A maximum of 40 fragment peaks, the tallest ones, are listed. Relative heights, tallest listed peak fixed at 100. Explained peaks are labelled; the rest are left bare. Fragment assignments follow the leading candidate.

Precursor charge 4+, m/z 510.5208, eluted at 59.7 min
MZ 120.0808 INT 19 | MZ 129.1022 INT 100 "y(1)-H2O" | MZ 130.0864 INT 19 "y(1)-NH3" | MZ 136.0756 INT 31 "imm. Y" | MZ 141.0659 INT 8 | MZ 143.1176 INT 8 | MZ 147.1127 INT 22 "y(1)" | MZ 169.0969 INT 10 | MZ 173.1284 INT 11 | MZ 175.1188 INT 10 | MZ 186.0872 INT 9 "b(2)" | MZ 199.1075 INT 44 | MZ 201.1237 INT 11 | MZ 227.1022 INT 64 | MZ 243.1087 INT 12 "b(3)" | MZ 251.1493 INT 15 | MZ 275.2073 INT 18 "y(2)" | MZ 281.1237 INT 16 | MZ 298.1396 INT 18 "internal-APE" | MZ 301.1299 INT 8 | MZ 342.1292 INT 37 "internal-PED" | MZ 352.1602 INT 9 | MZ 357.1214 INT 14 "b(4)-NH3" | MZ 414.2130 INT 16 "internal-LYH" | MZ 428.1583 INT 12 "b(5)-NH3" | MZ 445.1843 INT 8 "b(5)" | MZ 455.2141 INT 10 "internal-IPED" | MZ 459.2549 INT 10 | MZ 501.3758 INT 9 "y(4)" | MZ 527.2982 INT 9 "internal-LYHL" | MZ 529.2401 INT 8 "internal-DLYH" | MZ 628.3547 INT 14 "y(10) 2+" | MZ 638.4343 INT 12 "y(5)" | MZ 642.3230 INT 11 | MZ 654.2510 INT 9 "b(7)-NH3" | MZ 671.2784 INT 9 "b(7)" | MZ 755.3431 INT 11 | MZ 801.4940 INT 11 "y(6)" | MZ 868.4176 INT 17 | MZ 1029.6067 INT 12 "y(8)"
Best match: ANGMAPEIPEDLYHLIKK
Posterior probability: 0.99
Chemical formula: C92H147N23O27S
Bonds covered: 11 of 17

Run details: Peptides were generated by digestion with trypsin. Which instrument and fragmentation? Q Exactive and HCD.